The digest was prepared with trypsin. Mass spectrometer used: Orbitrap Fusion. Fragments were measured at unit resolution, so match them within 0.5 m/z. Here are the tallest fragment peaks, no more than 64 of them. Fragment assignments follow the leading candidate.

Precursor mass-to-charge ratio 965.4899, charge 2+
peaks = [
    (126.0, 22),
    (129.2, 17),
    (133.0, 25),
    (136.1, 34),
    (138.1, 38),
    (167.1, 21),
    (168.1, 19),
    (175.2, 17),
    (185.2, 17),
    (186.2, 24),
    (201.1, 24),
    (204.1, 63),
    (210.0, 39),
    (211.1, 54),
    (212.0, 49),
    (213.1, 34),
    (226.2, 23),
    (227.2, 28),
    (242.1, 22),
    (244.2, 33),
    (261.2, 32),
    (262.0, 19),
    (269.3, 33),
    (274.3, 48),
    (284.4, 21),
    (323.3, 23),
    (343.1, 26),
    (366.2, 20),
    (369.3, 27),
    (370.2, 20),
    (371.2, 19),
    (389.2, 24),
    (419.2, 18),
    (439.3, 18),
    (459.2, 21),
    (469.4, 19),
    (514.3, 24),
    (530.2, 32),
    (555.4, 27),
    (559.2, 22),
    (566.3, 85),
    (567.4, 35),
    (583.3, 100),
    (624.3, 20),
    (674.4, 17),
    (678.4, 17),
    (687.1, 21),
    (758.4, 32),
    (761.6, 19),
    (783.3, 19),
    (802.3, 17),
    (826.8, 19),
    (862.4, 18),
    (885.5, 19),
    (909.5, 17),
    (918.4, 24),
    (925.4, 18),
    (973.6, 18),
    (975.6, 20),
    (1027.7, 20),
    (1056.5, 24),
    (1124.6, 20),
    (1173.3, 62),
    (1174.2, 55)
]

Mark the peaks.
y_1 (175.2), y_2 (274.3), y_5 (583.3), y_9 (909.5), y_10 (1056.5), b_2 (261.2), b_5 (559.2), y_4-NH3 (469.4), y_6-H2O (678.4), b_3 or y_3 (389.2)

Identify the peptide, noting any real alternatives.
  EMQVASDLFVGGIPPDVR	0.98

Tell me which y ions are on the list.
y1, y2, y5, y9 and y10.